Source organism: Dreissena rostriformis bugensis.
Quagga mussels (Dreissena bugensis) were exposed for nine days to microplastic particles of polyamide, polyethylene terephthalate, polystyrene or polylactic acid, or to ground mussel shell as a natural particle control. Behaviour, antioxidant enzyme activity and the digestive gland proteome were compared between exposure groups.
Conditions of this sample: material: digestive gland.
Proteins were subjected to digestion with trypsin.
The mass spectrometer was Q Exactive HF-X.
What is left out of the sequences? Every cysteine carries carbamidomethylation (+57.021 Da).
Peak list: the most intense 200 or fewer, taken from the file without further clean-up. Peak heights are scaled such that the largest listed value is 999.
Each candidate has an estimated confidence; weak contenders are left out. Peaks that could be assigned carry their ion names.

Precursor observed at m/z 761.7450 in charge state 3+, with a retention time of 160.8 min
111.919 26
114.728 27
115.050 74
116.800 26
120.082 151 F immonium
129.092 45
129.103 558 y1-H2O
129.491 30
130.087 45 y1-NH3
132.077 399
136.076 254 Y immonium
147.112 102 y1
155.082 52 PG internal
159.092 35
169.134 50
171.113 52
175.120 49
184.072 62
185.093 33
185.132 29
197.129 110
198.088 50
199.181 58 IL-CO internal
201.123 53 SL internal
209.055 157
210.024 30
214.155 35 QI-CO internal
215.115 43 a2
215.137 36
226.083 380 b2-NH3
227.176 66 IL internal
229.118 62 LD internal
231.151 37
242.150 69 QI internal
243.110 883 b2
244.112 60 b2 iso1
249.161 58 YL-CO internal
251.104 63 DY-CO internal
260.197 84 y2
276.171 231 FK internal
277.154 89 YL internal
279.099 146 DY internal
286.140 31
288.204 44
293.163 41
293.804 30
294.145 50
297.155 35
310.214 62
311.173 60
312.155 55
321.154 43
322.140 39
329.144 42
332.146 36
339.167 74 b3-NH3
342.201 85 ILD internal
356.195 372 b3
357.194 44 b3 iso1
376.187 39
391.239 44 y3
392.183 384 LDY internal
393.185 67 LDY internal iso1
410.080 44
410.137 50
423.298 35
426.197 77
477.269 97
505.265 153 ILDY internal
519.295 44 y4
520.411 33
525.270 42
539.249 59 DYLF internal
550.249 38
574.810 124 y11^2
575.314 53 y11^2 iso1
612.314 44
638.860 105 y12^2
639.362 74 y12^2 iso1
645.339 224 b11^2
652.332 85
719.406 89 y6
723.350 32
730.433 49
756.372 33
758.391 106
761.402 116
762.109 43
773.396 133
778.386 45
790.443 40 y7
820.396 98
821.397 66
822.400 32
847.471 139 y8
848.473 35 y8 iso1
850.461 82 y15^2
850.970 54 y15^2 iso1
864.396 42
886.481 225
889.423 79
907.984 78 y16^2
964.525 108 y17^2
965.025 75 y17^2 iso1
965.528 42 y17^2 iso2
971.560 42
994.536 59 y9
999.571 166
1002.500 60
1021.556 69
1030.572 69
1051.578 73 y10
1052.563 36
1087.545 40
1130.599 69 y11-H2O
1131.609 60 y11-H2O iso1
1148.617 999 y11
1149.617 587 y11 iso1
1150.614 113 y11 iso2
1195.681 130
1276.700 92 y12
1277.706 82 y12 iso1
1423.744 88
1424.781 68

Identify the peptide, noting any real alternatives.
  NQILDYLFKPGFGASLQMLK 99%

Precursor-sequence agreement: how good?
A theoretical m/z of 761.7450 puts the error at -0.1 ppm.

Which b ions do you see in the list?
b2, b3 and b11.

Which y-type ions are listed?
y1, y2, y3, y4, y6, y7, y8, y9, y10, y11, y12, y15, y16 and y17.